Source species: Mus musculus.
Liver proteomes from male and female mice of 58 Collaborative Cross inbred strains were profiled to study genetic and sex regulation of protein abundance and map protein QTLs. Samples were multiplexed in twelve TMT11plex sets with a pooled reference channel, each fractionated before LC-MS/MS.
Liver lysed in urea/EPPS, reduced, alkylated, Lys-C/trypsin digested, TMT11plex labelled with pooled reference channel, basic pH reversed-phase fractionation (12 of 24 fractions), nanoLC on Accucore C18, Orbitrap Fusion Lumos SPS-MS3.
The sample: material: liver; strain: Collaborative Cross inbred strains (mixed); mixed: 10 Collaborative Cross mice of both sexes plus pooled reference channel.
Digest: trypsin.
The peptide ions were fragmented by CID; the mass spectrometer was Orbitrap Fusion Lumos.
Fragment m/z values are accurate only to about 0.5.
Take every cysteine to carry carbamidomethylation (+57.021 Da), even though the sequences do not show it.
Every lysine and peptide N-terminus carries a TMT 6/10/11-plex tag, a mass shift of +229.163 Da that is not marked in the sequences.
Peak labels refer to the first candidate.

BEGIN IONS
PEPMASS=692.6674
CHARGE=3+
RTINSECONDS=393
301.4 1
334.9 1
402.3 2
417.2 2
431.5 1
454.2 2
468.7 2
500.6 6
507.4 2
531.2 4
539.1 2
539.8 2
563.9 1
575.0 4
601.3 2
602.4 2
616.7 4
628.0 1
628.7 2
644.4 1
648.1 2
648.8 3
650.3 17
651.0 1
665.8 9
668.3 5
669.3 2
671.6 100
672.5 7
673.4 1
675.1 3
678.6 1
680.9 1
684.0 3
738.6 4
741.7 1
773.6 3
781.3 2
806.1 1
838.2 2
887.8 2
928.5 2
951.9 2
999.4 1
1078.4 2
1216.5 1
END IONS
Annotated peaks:
y4+	531.2
b7++	539.1
b8++	575.0
b3+	601.3
y5-H2O+	650.3
y5+	668.3
y5+ 13C	669.3
y12++	738.6
b11++	773.6
y6+	781.3
y7+	928.5
Likeliest peptide: SHM(+15.99)PYTDAM(+15.99)IHEVQR (0.99)
Mass error: +1.7 ppm
Precursor neutral mass: 2074.980 Da
Order not fixed by the main ion series: S1-M3, P4-D7, E12-R15